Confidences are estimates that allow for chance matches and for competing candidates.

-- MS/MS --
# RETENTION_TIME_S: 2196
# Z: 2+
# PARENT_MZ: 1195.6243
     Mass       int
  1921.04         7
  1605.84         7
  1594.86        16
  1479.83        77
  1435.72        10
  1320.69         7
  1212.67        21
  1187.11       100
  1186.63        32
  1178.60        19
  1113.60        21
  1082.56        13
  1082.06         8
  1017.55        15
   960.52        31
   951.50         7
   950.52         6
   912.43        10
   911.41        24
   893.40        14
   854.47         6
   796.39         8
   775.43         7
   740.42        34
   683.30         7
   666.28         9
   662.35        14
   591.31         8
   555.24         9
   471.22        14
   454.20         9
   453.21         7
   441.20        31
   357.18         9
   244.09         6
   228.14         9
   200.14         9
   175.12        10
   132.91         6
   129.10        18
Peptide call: QVENPDLDPAVVGH(+15.99)KIASSLER
Chance of being right: 70%
Fragment annotation: 175.12 y1; 591.31 y5; 662.35 y6; 775.43 y7; 1113.60 y10; 1212.67 y11; 1479.83 y14; 740.42 y14²⁺; 1594.86 y15; 854.47 y16²⁺; 960.52 y18²⁺; 1017.55 y19²⁺; 1082.06 y20²⁺; 228.14 b2; 357.18 b3; 471.22 b4; 683.30 b6; 796.39 b7; 911.41 b8; 951.50 y18-H2O²⁺; 453.21 b4-H2O; 454.20 b4-NH3; 666.28 b6-NH3; 893.40 b8-H2O; 200.14 a2; 1186.63 precursor-H2O²⁺; 1187.11 precursor-NH3²⁺; 244.09 EN internal; 441.20 PDLD internal; 1082.56 y20²⁺+i

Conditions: Species in the dataset: Nitratidesulfovibrio vulgaris str. Hildenborough and Methanococcus maripaludis S2. Recorded for this sample: treatment: monoculture; material: whole cells; medium: CCMA medium, anaerobic, 37 °C; time: stationary phase. Proteins were subjected to digestion with trypsin. Note that the data were acquired on Orbitrap Exploris 480 with HCD fragmentation.